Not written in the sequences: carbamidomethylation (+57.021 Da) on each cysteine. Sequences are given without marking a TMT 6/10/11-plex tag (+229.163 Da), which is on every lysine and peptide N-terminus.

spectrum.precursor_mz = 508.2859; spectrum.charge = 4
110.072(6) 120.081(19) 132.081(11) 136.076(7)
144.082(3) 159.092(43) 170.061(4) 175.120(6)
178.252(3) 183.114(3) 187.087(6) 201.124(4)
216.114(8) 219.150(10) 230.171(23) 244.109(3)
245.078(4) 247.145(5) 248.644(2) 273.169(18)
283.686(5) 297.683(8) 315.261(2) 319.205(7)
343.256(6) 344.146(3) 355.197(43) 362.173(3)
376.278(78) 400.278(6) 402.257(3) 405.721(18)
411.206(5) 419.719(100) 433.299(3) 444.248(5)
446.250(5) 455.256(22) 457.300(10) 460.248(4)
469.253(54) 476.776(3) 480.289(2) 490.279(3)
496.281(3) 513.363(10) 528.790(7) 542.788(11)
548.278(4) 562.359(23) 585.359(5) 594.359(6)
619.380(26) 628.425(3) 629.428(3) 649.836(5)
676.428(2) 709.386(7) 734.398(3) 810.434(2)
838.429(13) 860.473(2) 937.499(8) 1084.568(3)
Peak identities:
* 110.072 = imm(H)
* 120.081 = imm(F)
* 159.092 = imm(W)
* 216.114 = int. GW-CO
* 219.150 = int. VF-CO
* 230.171 = whole tag
* 244.109 = int. GW
* 245.078 = int. DE
* 247.145 = int. VF
* 273.169 = y2-NH3++
* 297.683 = b3++
* 315.261 = a1
* 343.256 = b1
* 344.146 = int. DEV
* 355.197 = b4++
* 362.173 = int. FVD
* 376.278 = y1
* 411.206 = b5-NH3++
* 419.719 = b5++
* 457.300 = b2
* 460.248 = b6-H2O++
* 469.253 = b6++
* 542.788 = b7++
* 562.359 = y2
* 594.359 = b3
* 619.380 = y3
* 649.836 = b9++
* 709.386 = b4
* 810.434 = a5
* 838.429 = b5
* 937.499 = b6
* 1084.568 = b7
Top hit: INHDEVFVDLGWK (confidence 99%)
Modified residues: only the fixed ones; Chemical formula: C89[13C]8H146N20[15N]2O25; Calculated mass: 2029.1039 Da; Share of listed intensity explained: 76%; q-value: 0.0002; Protein match: 4-hydroxy-3-methylbut-2-enyl diphosphate reductase (ispH, B8G2Q3); Species: Desulfitobacterium hafniense; Measured neutral mass: 2029.114 Da; Order taken from the database: V8-D9

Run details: The sample under study is from Desulfitobacterium hafniense DCB-2. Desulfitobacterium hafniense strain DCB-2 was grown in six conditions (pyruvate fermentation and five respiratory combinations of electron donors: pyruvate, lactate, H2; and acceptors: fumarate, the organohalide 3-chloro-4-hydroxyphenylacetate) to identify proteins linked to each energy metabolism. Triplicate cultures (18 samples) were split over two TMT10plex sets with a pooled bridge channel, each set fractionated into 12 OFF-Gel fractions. Sample conditions: strain: DCB-2; material: cells; extract: OFF-Gel peptide fraction; fraction: 02. Digestion protease: trypsin. Acquisition: HCD on Orbitrap Fusion Lumos.